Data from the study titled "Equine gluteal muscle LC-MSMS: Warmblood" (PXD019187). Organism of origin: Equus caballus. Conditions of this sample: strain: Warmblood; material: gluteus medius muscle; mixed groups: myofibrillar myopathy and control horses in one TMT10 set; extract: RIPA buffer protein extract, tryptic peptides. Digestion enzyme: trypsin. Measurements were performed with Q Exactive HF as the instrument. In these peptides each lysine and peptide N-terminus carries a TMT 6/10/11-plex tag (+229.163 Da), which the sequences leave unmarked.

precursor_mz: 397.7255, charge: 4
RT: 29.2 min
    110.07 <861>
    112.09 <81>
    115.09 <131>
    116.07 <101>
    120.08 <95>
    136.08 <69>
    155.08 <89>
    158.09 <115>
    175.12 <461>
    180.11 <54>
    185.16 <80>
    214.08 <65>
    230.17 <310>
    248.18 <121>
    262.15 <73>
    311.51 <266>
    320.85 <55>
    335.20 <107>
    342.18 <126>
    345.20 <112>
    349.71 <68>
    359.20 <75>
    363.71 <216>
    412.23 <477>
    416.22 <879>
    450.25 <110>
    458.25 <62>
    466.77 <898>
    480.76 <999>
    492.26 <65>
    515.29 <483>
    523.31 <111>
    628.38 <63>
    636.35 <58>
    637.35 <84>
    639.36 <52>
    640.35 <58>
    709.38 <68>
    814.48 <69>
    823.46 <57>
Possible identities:
- EGPRGPHLVGPSR (near certain, 99%)
Elemental formula: C66[13C]4H115N22[15N]O19 | Calculated mass: 1586.8844 Da | Bond coverage: 8 of 12 | Measured neutral mass: 1586.873 Da
Fragment annotation:
mz,ion
110.07,immonium H
112.09,immonium R-NH3
155.08,int. GP
158.09,y1-NH3
175.12,y1
180.11,y3^2+
230.17,whole tag
262.15,y2
320.85,b7^3+
335.20,b4^2+
342.18,y3-NH3
363.71,b5^2+
412.23,b6^2+
480.76,b7^2+
515.29,y5
628.38,y6
709.38,b5-NH3
823.46,b6